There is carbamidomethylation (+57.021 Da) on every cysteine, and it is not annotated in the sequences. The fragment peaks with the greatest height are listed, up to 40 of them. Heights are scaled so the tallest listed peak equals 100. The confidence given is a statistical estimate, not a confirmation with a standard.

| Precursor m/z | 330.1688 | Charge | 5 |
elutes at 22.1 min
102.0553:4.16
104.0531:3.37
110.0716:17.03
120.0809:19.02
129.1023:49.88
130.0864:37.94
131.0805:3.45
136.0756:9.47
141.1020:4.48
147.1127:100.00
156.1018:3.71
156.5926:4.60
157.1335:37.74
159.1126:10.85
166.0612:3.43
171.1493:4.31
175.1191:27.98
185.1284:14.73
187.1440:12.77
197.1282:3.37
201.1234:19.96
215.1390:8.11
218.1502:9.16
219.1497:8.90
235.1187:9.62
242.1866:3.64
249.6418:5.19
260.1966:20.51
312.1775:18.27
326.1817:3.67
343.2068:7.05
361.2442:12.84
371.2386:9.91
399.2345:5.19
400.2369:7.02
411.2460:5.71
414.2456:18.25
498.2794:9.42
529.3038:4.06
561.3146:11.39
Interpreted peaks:
  175.1191 y1 +R
  312.1775 y2 +H
  156.5926 y2^2
  411.2460 y3 +V
  498.2794 y4 +S
  249.6418 y4^2
  235.1187 b4-NH3^2
  201.1234 a2
  102.0553 imm E
  110.0716 imm H
Proposed sequence: DIEKPHVGDSASVHR (confidence 0.90)
Modifications: none
Precursor error: -5.8 ppm
Intensity explained: 21%
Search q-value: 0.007
Source protein: Small ribosomal subunit protein uS10 (RpS20, P55828)
Taxon: Drosophila melanogaster
Residues whose order the peaks leave open: D1-A11

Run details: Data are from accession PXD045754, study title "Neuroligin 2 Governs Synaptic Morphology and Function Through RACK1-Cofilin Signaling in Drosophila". Organism: Drosophila melanogaster. Protein digestion was performed with trypsin. These are HCD spectra acquired on Q Exactive.